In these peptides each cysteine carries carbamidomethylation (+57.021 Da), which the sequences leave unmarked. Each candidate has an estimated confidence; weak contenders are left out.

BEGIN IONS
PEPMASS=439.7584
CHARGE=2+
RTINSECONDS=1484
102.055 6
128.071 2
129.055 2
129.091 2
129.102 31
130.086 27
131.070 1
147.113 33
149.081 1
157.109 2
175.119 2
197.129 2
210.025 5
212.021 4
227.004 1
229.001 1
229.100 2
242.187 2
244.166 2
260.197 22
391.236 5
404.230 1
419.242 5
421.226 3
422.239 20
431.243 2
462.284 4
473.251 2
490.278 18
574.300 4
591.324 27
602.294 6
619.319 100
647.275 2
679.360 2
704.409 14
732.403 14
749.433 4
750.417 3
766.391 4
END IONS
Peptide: RVYAEIK
Est. probability: 0.98
Other possibilities: none in contention
Modifications: none | Error: +0.1 ppm | Bonds covered: 4 of 6 | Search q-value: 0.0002 | Precursor neutral mass: 877.502 Da | Order taken from the database: R1-Y3
Fragment annotation:
imm E	102.055
y1-H2O	129.102
y1-NH3	130.086
y1	147.113
y2-H2O	242.187
y2	260.197
b3	419.242
precursor-NH3++	431.243
a4	462.284
b4-NH3	473.251
b4	490.278
a5	591.324
b5-NH3	602.294
b5	619.319
a6	704.409
b6	732.403

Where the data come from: Source organism: Homo sapiens. Sample conditions: material: cultured cells incubated with human plasma; treatment: human plasma and biotin (TurboID proximity labeling); extract: streptavidin pull-down of biotinylated proteins. The peptides result from digestion with trypsin. Spectra were recorded on Q Exactive using HCD fragmentation.